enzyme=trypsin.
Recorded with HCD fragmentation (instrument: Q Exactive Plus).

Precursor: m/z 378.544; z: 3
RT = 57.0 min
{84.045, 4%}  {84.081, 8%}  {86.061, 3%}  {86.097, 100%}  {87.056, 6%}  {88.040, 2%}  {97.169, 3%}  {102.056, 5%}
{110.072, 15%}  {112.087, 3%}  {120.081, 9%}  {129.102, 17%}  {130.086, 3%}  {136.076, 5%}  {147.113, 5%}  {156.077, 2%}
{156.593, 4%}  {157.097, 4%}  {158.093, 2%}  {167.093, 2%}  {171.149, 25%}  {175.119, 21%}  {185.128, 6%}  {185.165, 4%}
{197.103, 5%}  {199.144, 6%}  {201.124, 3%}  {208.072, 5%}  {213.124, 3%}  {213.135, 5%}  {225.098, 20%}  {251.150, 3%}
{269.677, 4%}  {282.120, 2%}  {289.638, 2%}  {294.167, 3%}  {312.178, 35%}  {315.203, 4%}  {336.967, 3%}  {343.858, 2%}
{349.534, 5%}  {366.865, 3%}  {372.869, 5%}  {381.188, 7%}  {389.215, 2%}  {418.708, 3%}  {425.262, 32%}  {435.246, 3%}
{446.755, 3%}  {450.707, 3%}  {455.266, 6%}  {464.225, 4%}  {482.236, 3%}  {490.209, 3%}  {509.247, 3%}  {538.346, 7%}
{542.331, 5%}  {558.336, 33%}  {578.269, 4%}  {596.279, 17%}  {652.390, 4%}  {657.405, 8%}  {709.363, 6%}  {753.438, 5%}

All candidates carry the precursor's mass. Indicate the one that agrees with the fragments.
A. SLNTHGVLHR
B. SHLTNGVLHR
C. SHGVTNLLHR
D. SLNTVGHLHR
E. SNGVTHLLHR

The answer is SHGVTNLLHR, option C. Matched ions (b and y): 7 for A, 8 for B, 16 for C, 7 for D and 9 for E.

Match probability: 0.99
Peak labels:
ion	m/z
L/I immonium	86.097
y2	312.178
y3	425.262
y1	175.119
b2	225.098
GV-CO internal	129.102
b6	596.279
H immonium	110.072
b4	381.188
y4	538.346
N immonium	87.056
b7	709.363
y8++	455.266
precursor-NH3+++	372.869
y3++	213.135
y6	753.438
a2	197.103
y9+++	349.534
y2++	156.593
b6-H2O	578.269
GV internal	157.097
b5-H2O	464.225
y5	652.390
y4++	269.677
b5	482.236
LH internal	251.150
R-NH3 immonium	112.087
VT internal	201.124
y8-NH3++	446.755
y2-H2O	294.167
b3	282.120
y1-NH3	158.093
b6-H2O++	289.638